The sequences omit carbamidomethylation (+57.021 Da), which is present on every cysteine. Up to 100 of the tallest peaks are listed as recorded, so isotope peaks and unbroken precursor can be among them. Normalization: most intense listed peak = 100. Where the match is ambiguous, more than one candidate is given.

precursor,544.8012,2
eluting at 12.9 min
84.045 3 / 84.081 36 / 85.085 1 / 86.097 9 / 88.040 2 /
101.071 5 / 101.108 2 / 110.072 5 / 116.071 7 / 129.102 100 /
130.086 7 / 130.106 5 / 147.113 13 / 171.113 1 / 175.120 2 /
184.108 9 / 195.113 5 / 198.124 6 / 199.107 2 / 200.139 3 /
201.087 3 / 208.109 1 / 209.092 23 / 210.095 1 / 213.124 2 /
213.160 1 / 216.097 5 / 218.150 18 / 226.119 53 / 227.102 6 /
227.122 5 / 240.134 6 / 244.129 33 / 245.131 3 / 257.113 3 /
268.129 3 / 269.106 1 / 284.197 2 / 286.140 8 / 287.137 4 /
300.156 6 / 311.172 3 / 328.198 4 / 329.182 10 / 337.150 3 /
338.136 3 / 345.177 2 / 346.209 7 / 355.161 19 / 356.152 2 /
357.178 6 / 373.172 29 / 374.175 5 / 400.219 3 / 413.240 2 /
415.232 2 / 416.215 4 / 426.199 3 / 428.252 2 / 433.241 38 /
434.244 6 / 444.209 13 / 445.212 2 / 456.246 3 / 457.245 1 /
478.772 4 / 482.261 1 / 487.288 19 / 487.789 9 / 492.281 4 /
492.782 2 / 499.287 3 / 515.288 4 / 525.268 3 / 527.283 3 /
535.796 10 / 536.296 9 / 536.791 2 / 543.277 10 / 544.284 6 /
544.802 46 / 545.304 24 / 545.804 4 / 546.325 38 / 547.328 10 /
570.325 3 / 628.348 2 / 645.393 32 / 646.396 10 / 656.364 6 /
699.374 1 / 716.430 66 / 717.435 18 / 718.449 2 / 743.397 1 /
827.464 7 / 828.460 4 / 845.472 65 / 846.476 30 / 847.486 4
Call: unknown

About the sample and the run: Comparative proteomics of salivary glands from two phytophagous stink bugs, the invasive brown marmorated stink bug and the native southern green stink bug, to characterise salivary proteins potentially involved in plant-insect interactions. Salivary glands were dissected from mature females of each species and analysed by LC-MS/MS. Conditions of this sample: material: salivary glands (mature females); extract: soluble protein, trypsin digest. Proteins were subjected to digestion with trypsin. The measurements were made on Q Exactive Plus.